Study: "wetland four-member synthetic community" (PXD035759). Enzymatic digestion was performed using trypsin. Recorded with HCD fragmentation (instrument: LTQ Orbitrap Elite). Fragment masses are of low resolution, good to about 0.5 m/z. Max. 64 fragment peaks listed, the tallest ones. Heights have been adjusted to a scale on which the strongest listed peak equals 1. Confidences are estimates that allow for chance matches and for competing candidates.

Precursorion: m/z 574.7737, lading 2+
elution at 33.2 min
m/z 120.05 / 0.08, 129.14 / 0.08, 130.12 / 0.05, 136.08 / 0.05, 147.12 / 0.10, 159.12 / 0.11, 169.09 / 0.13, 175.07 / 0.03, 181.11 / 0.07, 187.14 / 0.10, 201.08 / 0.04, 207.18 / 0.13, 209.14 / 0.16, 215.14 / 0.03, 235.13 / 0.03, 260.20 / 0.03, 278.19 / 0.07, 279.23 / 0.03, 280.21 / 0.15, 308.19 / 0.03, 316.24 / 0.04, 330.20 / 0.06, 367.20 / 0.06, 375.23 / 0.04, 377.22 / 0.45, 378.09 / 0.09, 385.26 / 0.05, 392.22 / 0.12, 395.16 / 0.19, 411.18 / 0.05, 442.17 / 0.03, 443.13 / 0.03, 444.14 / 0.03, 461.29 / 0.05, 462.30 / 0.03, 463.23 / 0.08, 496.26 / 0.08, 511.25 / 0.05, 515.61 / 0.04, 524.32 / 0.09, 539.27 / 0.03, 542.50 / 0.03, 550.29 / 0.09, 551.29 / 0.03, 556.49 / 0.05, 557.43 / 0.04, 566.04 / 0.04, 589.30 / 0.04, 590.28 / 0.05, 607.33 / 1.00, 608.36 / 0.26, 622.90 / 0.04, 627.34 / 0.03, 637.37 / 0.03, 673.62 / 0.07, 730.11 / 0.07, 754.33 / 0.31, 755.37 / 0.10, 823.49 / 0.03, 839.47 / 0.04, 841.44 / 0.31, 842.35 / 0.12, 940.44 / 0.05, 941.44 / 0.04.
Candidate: [Gln->pyro-Glu]-QPVSFGSANMK (confident)
Calculated mass: 1147.5332 Da
Share of listed intensity explained: 69%
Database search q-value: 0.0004
Protein: cellulase (Ccel_0736, B8I7V8)
Residues: 304-314
Species: Ruminiclostridium cellulolyticum
Observed mass: 1147.533 Da
Assignments:
mz,ion
147.12,y1 +K
278.19,y2 +M
392.22,y3 +N
463.23,y4 +A
550.29,y5 +S
607.33,y6 +G
754.33,y7 +F
841.44,y8 +S
940.44,y9 +V
209.14,b2 +[Gln->pyro-Glu]-QP
308.19,b3 +V
395.16,b4 +S
129.14,y1-18
260.20,y2-18
375.23,y3-17
589.30,y6-18
590.28,y6-17
823.49,y8-18
377.22,b4-18
524.32,b5-18
181.11,a2
280.21,a3
367.20,a4
120.05,Imm-F
551.29,y5+i
608.36,y6+i
755.37,y7+i
842.35,y8+i